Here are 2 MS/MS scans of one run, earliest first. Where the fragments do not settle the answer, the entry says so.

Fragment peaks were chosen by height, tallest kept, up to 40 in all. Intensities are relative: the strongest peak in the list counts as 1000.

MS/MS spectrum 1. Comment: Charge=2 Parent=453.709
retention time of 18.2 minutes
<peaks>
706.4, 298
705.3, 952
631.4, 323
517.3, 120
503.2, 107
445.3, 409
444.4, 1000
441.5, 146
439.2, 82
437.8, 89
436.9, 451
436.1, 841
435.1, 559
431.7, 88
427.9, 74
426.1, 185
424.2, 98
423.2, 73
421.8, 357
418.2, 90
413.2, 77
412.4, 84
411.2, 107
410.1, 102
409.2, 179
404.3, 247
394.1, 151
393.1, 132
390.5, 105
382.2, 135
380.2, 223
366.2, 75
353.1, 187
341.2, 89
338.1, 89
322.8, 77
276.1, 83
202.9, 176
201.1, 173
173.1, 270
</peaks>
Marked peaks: y3 +NDR 404.3 | y4 +L 517.3 | y5 +N 631.4 | y6^2 +Q 380.2 | b2 +M(ox)Q 276.1 | b4 +NL 503.2 | precursor-18^2 444.4
Assignment: M(ox)QNLNDR
Conf.: 40%

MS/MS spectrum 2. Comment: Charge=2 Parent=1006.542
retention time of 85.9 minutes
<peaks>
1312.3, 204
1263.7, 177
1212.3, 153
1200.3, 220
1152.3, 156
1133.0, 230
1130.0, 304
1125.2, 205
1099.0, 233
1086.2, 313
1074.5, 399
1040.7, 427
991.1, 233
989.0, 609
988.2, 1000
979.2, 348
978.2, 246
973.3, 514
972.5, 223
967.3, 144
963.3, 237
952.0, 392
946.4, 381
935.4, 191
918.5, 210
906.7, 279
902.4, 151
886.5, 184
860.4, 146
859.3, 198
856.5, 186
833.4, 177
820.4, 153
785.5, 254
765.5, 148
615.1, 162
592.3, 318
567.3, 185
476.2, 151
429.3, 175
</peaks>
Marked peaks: no ion series assigned
Assignment: unassigned

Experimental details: The proteins had been digested by trypsin. Data were collected with CID fragmentation on LTQ Orbitrap Velos. Low-resolution MS/MS; allow 0.5 m/z on fragment masses.